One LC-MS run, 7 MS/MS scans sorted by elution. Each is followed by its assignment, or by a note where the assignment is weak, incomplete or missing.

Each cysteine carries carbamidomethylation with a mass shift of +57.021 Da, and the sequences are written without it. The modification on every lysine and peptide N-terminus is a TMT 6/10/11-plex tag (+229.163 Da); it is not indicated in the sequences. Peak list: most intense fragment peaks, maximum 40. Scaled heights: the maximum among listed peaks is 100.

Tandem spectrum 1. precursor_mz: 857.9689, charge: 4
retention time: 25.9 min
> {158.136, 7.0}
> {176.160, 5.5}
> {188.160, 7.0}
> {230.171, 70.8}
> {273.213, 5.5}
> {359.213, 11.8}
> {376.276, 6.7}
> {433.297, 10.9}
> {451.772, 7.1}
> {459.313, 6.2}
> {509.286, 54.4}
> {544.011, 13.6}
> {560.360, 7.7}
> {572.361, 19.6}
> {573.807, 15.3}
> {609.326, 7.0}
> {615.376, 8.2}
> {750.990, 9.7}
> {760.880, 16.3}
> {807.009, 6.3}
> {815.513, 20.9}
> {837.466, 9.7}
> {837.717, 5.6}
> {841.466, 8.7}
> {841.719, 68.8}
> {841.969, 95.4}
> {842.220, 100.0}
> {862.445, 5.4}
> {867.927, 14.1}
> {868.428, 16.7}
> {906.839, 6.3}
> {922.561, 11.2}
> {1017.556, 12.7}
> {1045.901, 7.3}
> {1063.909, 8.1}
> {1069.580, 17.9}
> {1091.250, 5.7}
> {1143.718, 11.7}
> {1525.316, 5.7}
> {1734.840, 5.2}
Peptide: EGKEDEASTDVDEKPKETM[Oxidation]K with an M+1 precursor
Assignment confidence: good
Explained intensity: 72%
Source protein: Monocarboxylate transporter 1 (Slc16a1, P53986)
Neutral mass: 3427.846 Da (M+1 peak)
Residues whose order the peaks leave open: G2-E4, S8-D10, V11-D12, E13-M19
Fragment annotation:
> {158.136, 7.0} ?
> {176.160, 5.5} ?
> {188.160, 7.0} ?
> {230.171, 70.8} intact tag
> {273.213, 5.5} ?
> {359.213, 11.8} b1
> {376.276, 6.7} y1
> {433.297, 10.9} ?
> {451.772, 7.1} b4++
> {459.313, 6.2} y2-CH4SO
> {509.286, 54.4} b5++
> {544.011, 13.6} ?
> {560.360, 7.7} y3-CH4SO
> {572.361, 19.6} ?
> {573.807, 15.3} b6++
> {609.326, 7.0} b7++
> {615.376, 8.2} ?
> {750.990, 9.7} ?
> {760.880, 16.3} b10++
> {807.009, 6.3} ?
> {815.513, 20.9} ?
> {837.466, 9.7} ?
> {837.717, 5.6} ?
> {841.466, 8.7} ?
> {841.719, 68.8} parent-CH4SO++++
> {841.969, 95.4} parent-CH4SO++++ M+1
> {842.220, 100.0} parent-CH4SO++++ M+2
> {862.445, 5.4} ?
> {867.927, 14.1} b12++
> {868.428, 16.7} b12++ M+1
> {906.839, 6.3} ?
> {922.561, 11.2} ?
> {1017.556, 12.7} b5
> {1045.901, 7.3} ?
> {1063.909, 8.1} ?
> {1069.580, 17.9} ?
> {1091.250, 5.7} ?
> {1143.718, 11.7} y6-CH4SO
> {1525.316, 5.7} ?
> {1734.840, 5.2} b12

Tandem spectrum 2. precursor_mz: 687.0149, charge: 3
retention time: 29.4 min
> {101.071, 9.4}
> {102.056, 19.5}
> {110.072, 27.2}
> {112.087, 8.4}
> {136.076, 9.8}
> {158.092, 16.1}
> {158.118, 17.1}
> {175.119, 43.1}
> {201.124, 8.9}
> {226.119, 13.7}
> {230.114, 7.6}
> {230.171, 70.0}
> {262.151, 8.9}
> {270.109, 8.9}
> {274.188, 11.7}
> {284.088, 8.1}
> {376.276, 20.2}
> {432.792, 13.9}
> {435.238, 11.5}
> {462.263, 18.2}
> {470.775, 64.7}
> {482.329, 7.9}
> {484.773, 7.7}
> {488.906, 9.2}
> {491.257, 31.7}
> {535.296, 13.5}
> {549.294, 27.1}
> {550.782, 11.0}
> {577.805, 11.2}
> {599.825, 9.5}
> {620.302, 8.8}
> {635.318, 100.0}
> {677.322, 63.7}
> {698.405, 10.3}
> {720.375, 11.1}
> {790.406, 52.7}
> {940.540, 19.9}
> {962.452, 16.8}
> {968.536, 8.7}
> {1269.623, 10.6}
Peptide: LRSED[Dehydrated]GVEGDLGETQSR
Assignment confidence: fair
Other candidates: LRS[Dehydrated]EDGVEGDLGETQSR, speculative
Source protein: AHNAK nucleoprotein (Ahnak, E9Q616)
Neutral mass: 2058.023 Da
Fragment annotation (best match):
> {101.071, 9.4} immonium Q
> {102.056, 19.5} immonium E
> {110.072, 27.2} ?
> {112.087, 8.4} immonium R-NH3
> {136.076, 9.8} ?
> {158.092, 16.1} y1-NH3
> {158.118, 17.1} ?
> {175.119, 43.1} y1
> {201.124, 8.9} ?
> {226.119, 13.7} ?
> {230.114, 7.6} TQ internal
> {230.171, 70.0} intact tag
> {262.151, 8.9} y2
> {270.109, 8.9} ?
> {274.188, 11.7} ?
> {284.088, 8.1} ED[Dehydrated]G internal
> {376.276, 20.2} ?
> {432.792, 13.9} ?
> {435.238, 11.5} b6++
> {462.263, 18.2} ?
> {470.775, 64.7} ?
> {482.329, 7.9} b2-NH3
> {484.773, 7.7} b7++
> {488.906, 9.2} ?
> {491.257, 31.7} y4
> {535.296, 13.5} ?
> {549.294, 27.1} b8++
> {550.782, 11.0} ?
> {577.805, 11.2} b9++
> {599.825, 9.5} ?
> {620.302, 8.8} y5
> {635.318, 100.0} b10++
> {677.322, 63.7} y6
> {698.405, 10.3} b4-NH3
> {720.375, 11.1} b12++
> {790.406, 52.7} y7
> {940.540, 19.9} a7
> {962.452, 16.8} y9
> {968.536, 8.7} b7
> {1269.623, 10.6} b10

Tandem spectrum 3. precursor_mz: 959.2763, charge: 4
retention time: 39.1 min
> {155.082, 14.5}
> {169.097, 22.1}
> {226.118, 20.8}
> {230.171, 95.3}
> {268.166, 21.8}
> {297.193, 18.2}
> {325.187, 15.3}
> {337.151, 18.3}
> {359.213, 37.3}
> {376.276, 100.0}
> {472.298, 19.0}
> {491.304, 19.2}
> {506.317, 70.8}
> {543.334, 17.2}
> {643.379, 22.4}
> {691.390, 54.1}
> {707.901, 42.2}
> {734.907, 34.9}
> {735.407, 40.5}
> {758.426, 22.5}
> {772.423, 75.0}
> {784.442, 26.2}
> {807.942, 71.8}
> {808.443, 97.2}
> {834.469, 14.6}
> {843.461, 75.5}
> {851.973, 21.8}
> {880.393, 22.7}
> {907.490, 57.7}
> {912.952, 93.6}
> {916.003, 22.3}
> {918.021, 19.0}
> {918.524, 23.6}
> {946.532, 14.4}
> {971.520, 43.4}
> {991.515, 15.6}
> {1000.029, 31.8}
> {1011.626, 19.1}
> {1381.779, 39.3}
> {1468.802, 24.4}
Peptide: ELAQKQEEEAAQQGPAVVSPASDYKDK with an M+1 precursor
Assignment confidence: firm
Explained intensity: 85%
Source protein: Sperm-associated antigen 7 (Spag7, Q7TNE3)
Neutral mass: 3833.076 Da (M+1 peak)
Residues whose order the peaks leave open: Q4-E7, P15-V17, P20-D23, Y24-K25
Fragment annotation:
> {155.082, 14.5} GP internal
> {169.097, 22.1} PA internal
> {226.118, 20.8} GPA internal
> {230.171, 95.3} intact tag
> {268.166, 21.8} PAV internal
> {297.193, 18.2} ?
> {325.187, 15.3} GPAV internal
> {337.151, 18.3} ?
> {359.213, 37.3} b1
> {376.276, 100.0} y1
> {472.298, 19.0} b2
> {491.304, 19.2} y2
> {506.317, 70.8} y4++
> {543.334, 17.2} b3
> {643.379, 22.4} b7++
> {691.390, 54.1} y8++
> {707.901, 42.2} b8++
> {734.907, 34.9} y9++
> {735.407, 40.5} y9++ M+1
> {758.426, 22.5} ?
> {772.423, 75.0} b9++
> {784.442, 26.2} y10++
> {807.942, 71.8} b10++
> {808.443, 97.2} b10++ M+1
> {834.469, 14.6} ?
> {843.461, 75.5} b11++
> {851.973, 21.8} ?
> {880.393, 22.7} ?
> {907.490, 57.7} b12++
> {912.952, 93.6} ?
> {916.003, 22.3} ?
> {918.021, 19.0} y13++
> {918.524, 23.6} y13++ M+1
> {946.532, 14.4} y14++
> {971.520, 43.4} b13++
> {991.515, 15.6} b14-NH3++
> {1000.029, 31.8} b14++
> {1011.626, 19.1} y4
> {1381.779, 39.3} y8
> {1468.802, 24.4} y9

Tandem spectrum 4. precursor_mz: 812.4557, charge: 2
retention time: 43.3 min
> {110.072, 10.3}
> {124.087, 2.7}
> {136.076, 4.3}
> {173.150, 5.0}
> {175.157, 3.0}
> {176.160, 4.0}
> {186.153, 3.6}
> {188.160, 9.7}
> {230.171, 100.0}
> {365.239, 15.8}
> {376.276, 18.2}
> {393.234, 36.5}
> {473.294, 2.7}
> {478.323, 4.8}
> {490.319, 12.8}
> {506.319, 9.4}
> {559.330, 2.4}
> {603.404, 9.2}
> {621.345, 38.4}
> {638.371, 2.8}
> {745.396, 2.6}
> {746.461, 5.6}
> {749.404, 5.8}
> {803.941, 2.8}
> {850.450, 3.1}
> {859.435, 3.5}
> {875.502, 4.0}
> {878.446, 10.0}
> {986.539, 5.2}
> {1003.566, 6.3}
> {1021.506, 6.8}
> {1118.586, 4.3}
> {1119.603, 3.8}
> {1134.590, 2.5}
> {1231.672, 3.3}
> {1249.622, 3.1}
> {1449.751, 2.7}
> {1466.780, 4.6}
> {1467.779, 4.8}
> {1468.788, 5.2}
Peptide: YIDQEE[Methyl]LNK
Assignment confidence: good
Precursor error: +2.9 ppm
Explained intensity: 81%
Neutral mass: 1622.897 Da
Residues whose order the peaks leave open: none
Fragment annotation:
> {110.072, 10.3} ?
> {124.087, 2.7} ?
> {136.076, 4.3} immonium Y
> {173.150, 5.0} ?
> {175.157, 3.0} ?
> {176.160, 4.0} ?
> {186.153, 3.6} ?
> {188.160, 9.7} ?
> {230.171, 100.0} intact tag
> {365.239, 15.8} a1
> {376.276, 18.2} y1
> {393.234, 36.5} b1
> {473.294, 2.7} y2-NH3
> {478.323, 4.8} a2
> {490.319, 12.8} y2
> {506.319, 9.4} b2
> {559.330, 2.4} ?
> {603.404, 9.2} y3
> {621.345, 38.4} b3
> {638.371, 2.8} ?
> {745.396, 2.6} ?
> {746.461, 5.6} y4
> {749.404, 5.8} b4
> {803.941, 2.8} parent-NH3++
> {850.450, 3.1} a5
> {859.435, 3.5} ?
> {875.502, 4.0} y5
> {878.446, 10.0} b5
> {986.539, 5.2} y6-NH3
> {1003.566, 6.3} y6
> {1021.506, 6.8} b6
> {1118.586, 4.3} y7
> {1119.603, 3.8} ?
> {1134.590, 2.5} b7
> {1231.672, 3.3} y8
> {1249.622, 3.1} ?
> {1449.751, 2.7} ?
> {1466.780, 4.6} ?
> {1467.779, 4.8} ?
> {1468.788, 5.2} ?

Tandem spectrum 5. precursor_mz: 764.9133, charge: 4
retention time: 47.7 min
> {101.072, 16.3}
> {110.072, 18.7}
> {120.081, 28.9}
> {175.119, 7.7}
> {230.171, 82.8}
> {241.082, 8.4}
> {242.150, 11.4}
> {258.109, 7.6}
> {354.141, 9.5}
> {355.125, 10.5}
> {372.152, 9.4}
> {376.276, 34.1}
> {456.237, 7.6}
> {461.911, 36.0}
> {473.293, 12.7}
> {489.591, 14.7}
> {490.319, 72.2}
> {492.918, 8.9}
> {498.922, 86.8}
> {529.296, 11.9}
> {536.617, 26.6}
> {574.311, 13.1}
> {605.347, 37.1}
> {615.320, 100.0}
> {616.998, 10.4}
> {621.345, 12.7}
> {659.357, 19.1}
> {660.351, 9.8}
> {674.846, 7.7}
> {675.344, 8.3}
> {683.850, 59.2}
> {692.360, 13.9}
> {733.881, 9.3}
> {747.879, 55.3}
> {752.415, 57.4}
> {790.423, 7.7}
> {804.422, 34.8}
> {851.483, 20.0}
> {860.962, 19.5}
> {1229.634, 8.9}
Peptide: none found
Neutral mass: 3055.624 Da

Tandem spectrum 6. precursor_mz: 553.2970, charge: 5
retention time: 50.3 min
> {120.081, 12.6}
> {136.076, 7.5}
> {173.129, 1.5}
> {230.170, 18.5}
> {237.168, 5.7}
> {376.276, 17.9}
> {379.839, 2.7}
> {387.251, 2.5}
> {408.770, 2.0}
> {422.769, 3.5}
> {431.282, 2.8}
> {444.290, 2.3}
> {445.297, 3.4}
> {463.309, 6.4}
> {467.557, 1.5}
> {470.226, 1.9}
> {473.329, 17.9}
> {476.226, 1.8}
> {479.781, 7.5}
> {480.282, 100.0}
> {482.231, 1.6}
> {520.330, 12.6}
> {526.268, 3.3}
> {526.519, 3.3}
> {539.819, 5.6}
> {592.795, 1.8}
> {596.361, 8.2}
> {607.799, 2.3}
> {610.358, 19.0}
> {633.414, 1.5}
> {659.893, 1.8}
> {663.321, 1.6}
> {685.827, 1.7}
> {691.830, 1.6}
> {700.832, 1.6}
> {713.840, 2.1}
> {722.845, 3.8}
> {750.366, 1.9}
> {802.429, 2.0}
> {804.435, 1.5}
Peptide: EKGADFLVTEVENGGSLGSK, carrying a calcium ion in place of two protons (+37.947 Da) at an undetermined site
Assignment confidence: good
Source protein: Pyruvate kinase PKM (Pkm, P52480)
Neutral mass: 2761.449 Da
Fragment annotation:
> {120.081, 12.6} immonium F
> {136.076, 7.5} ?
> {173.129, 1.5} ?
> {230.170, 18.5} intact tag
> {237.168, 5.7} ?
> {376.276, 17.9} y1
> {379.839, 2.7} ?
> {387.251, 2.5} b3++
> {408.770, 2.0} ?
> {422.769, 3.5} b4++
> {431.282, 2.8} ?
> {444.290, 2.3} ?
> {445.297, 3.4} y2-H2O
> {463.309, 6.4} y2
> {467.557, 1.5} ?
> {470.226, 1.9} ?
> {473.329, 17.9} ?
> {476.226, 1.8} ?
> {479.781, 7.5} ?
> {480.282, 100.0} b5++
> {482.231, 1.6} ?
> {520.330, 12.6} y3
> {526.268, 3.3} ?
> {526.519, 3.3} ?
> {539.819, 5.6} ?
> {592.795, 1.8} ?
> {596.361, 8.2} ?
> {607.799, 2.3} y10++
> {610.358, 19.0} b7++
> {633.414, 1.5} y4
> {659.893, 1.8} b8++
> {663.321, 1.6} y11-H2O++
> {685.827, 1.7} ?
> {691.830, 1.6} ?
> {700.832, 1.6} ?
> {713.840, 2.1} y12-H2O++
> {722.845, 3.8} y12++
> {750.366, 1.9} ?
> {802.429, 2.0} ?
> {804.435, 1.5} ?

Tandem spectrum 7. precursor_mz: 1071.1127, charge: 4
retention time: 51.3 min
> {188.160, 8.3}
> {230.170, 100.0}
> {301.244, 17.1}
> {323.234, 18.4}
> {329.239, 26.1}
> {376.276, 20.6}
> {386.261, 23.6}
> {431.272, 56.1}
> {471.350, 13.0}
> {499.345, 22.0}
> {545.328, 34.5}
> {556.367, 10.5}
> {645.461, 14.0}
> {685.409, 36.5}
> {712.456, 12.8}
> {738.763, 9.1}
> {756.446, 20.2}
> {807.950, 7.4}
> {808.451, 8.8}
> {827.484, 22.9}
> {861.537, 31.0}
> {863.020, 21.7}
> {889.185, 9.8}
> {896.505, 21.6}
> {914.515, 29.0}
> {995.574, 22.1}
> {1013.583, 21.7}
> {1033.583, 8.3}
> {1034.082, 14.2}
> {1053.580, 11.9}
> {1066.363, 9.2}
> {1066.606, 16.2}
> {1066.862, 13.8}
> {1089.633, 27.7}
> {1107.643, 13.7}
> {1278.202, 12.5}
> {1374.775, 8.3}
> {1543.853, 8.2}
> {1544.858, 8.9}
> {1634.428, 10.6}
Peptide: VGLGEAASVPGTVKPEDKLEAPELDLDSELRK with an M+2 precursor
Assignment confidence: firm
Explained intensity: 92%
Source protein: Titin (Ttn, A2ASS6)
Neutral mass: 4280.422 Da (M+2 peak)
Residues whose order the peaks leave open: P10-K14, P15-D17, K18-E20, P22-D25, L26-D27, S28-E29, L30-R31
Fragment annotation:
> {188.160, 8.3} ?
> {230.170, 100.0} intact tag
> {301.244, 17.1} a1
> {323.234, 18.4} y3++
> {329.239, 26.1} b1
> {376.276, 20.6} y1
> {386.261, 23.6} b2
> {431.272, 56.1} y5++
> {471.350, 13.0} a3
> {499.345, 22.0} b3
> {545.328, 34.5} y7++
> {556.367, 10.5} b4
> {645.461, 14.0} y3
> {685.409, 36.5} b5
> {712.456, 12.8} PGTVK internal
> {738.763, 9.1} y15+++
> {756.446, 20.2} b6
> {807.950, 7.4} y12++
> {808.451, 8.8} y12++ M+1
> {827.484, 22.9} b7
> {861.537, 31.0} y5
> {863.020, 21.7} b14++
> {889.185, 9.8} b20+++
> {896.505, 21.6} b8-H2O
> {914.515, 29.0} b8
> {995.574, 22.1} b9-H2O
> {1013.583, 21.7} b9
> {1033.583, 8.3} b17++
> {1034.082, 14.2} b17++ M+1
> {1053.580, 11.9} ?
> {1066.363, 9.2} parent-NH3++++
> {1066.606, 16.2} parent-NH3++++ M+1
> {1066.862, 13.8} parent-NH3++++ M+2
> {1089.633, 27.7} ?
> {1107.643, 13.7} y15++
> {1278.202, 12.5} y18++
> {1374.775, 8.3} ?
> {1543.853, 8.2} y11
> {1544.858, 8.9} y11 M+1
> {1634.428, 10.6} ?

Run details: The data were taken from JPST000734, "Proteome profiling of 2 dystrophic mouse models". Material from Mus musculus was analysed. Conditions of this sample: strain: C57BL/6 background; material: tibialis anterior muscle; health: mixed: healthy and Duchenne muscular dystrophy models; multiplexed genotypes: wild type, mdx, mdx52 (3 mice each); fraction: IEF fraction 41. The protease used was trypsin. The spectra come from Q Exactive, and fragmentation was by HCD.